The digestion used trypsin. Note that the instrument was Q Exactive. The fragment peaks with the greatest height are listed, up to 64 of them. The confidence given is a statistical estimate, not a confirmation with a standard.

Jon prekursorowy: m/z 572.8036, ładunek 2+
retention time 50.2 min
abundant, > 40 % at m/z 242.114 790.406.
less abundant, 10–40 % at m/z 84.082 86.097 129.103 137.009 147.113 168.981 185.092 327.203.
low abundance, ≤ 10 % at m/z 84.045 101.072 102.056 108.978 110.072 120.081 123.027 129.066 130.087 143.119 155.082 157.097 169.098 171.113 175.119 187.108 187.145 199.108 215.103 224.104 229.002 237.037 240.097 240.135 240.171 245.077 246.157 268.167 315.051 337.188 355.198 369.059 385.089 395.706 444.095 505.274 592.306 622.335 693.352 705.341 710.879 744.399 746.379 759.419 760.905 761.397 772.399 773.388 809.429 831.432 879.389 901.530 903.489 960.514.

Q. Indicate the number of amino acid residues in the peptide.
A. Number of residues: 12.

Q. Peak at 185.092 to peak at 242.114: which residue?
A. A difference of 57.022 is observed; it matches glycine (G), residue mass 57.021.

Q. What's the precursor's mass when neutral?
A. 1143.593 Da, from (m/z − 1.00728) × 2.

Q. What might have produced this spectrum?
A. SPGLPTSTSAAR, near certain, 99%

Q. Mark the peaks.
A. 175.119 y1 | 246.157 y2 | 505.274 y5 | 592.306 y6 | 693.352 y7 | 790.406 y8 | 395.706 y8(2+) | 903.489 y9 | 960.514 y10 | 185.092 b2 | 242.114 b3 | 355.198 b4 | 772.399 y8-18 | 224.104 b3-18 | 337.188 b4-18 | 157.097 a2 | 327.203 a4 | 143.119 int(GL-28) | 155.082 int(PG) | 171.113 int(GL) | 199.108 int(PT) | 268.167 int(PGL) | 86.097 immonium L/I